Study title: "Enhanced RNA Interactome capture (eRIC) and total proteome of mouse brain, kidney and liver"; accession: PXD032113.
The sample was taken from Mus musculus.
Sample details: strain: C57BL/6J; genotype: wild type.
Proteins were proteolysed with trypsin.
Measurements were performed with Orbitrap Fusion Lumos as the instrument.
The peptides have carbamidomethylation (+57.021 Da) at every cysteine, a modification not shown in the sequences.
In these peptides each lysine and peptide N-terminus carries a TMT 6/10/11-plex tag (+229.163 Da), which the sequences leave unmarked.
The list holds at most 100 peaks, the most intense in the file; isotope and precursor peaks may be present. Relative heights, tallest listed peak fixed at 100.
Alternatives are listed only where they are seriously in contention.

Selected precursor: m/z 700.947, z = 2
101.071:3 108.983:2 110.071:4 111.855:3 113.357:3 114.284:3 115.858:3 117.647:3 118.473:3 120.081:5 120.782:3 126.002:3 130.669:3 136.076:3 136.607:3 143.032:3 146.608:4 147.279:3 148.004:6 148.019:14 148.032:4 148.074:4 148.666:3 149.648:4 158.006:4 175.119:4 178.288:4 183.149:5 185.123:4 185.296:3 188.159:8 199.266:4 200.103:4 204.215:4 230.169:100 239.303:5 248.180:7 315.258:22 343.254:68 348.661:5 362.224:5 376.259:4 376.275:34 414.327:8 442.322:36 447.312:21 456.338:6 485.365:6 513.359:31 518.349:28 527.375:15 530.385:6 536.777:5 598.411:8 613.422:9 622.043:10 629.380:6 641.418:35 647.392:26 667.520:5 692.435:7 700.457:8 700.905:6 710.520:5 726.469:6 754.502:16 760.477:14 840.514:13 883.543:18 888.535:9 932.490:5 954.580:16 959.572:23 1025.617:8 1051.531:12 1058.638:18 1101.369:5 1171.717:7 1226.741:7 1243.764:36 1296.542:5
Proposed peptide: LVAQIEAAK
Confidence: 0.99
Chemical formula: C58[13C]8H115N13[15N]2O17 | Monoisotopic mass: 1399.8804 Da | Bond coverage: 8 of 8 | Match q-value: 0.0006 | Protein: Stabilin-1 (Stab1, Q8R4Y4) | Residues: 1154-1162 | Observed mass: 1399.879 Da | Residues whose order the peaks leave open: none
What each peak is: 101.07: immonium Q; 200.10: int. AQ; 230.17: tag ion; 315.26: a1; 343.25: b1; 376.28: y1; 414.33: a2; 442.32: b2; 447.31: y2; 485.37: a3; 513.36: b3; 518.35: y3; 613.42: a4; 629.38: y4-H2O; 641.42: b4; 647.39: y4; 692.44: precursor-NH3²⁺; 754.50: b5; 760.48: y5; 883.54: b6; 888.54: y6; 954.58: b7; 959.57: y7; 1025.62: b8; 1058.64: y8